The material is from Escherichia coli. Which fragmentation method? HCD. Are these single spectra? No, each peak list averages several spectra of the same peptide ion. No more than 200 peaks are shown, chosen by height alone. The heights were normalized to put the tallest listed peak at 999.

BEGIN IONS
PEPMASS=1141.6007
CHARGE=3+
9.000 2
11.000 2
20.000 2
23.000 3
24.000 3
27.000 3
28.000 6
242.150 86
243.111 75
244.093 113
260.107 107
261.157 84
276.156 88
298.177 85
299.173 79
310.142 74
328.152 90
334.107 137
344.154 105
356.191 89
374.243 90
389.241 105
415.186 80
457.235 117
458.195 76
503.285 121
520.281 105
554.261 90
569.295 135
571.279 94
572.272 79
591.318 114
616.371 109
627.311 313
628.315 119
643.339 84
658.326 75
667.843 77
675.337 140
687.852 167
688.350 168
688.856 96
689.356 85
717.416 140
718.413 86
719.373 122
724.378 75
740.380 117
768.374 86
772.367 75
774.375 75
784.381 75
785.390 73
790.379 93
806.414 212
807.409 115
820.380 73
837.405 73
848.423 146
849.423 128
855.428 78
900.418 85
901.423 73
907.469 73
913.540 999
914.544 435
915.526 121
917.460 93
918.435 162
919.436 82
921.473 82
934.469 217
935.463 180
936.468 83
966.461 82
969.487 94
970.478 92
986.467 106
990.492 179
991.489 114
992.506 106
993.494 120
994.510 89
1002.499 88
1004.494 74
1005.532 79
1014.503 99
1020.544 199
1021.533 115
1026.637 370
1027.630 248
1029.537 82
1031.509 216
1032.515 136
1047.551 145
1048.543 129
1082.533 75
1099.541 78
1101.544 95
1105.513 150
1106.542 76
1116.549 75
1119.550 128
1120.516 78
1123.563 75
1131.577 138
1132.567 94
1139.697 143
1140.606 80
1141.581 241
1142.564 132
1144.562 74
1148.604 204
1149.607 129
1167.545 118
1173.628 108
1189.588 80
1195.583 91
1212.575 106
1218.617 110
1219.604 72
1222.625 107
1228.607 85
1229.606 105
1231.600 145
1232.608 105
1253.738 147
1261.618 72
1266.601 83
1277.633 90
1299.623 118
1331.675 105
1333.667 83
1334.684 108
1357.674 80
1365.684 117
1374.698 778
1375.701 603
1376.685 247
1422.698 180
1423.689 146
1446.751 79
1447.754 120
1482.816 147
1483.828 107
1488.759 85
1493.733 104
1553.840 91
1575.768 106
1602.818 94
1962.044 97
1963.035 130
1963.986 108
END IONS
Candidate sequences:
1) KVAFTGSTEVGQQIMQYATQN[+0.9840]IIPVTLELGGK - tentative
2) KVAFTGSTEVGQ[+0.9840]QIMQYATQNIIPVTLELGGK - doubtful
3) KVAFTGSTEVGQQ[+0.9840]IMQYATQNIIPVTLELGGK - doubtful
Same sequence; the site is what is uncertain.
Taxon: Escherichia coli
Labelled peaks (best match):
- 261.157: y3
- 298.177: int(PVT)
- 374.243: y4
- 503.285: y5
- 616.371: y6
- 717.416: y7
- 718.413: y7 iso1
- 913.540: y9
- 914.544: y9 iso1
- 921.473: b9
- 970.478: b18^2
- 1020.544: b10
- 1021.533: b10 iso1
- 1026.637: y10
- 1027.630: y10 iso1
- 1139.697: y11
- 1173.628: y21^2
- 1333.667: b13
- 1334.684: b13 iso1
- 1446.751: b14
- 1447.754: b14 iso1